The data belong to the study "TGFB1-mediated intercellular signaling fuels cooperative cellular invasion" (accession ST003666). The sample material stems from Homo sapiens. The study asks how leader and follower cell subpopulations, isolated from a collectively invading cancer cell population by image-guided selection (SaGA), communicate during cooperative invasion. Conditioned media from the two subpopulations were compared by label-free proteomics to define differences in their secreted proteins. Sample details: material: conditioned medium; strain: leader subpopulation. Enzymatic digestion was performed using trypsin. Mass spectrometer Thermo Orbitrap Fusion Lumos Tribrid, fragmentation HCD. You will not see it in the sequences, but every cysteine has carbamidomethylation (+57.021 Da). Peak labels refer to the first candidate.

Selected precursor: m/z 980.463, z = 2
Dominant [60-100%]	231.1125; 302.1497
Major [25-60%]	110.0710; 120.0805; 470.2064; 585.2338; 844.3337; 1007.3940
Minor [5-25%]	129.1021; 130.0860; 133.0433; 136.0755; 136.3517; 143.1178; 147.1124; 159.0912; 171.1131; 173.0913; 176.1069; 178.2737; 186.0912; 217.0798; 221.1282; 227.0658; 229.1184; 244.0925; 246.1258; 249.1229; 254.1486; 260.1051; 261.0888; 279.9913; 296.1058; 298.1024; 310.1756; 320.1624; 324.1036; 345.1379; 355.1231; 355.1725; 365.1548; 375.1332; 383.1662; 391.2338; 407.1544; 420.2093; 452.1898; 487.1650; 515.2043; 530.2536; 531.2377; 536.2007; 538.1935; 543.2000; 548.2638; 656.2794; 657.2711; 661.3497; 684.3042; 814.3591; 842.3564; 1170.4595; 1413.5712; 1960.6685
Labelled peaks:
147.1124  y1 +K
420.2093  y4 +GSE
548.2638  y5 +Q
661.3497  y6 +L
383.1662  b4
543.2000  b5 +C
656.2794  b6 +L
842.3564  b7 +W
129.1021  y1-H2O
130.0860  y1-NH3
530.2536  y5-H2O
531.2377  y5-NH3
365.1548  b4-H2O
585.2338  b10-NH3^2
355.1725  a4
515.2043  a5
814.3591  a7
345.1379  int. TDQ
110.0710  imm. H
133.0433  imm. C(cam)
159.0912  imm. W
Putative peptide: SGTHCLWTDQLLQGSEK
Assignment confidence: high
Modified residues: only the fixed ones | Formula: C83H130N24O29S | Intensity explained: 27% | Bonds covered: 8 of 16 | Taxon: Homo sapiens | Neutral mass: 1958.911 Da | Order not fixed by the main ion series: S1-H4, T8-L11, G14-E16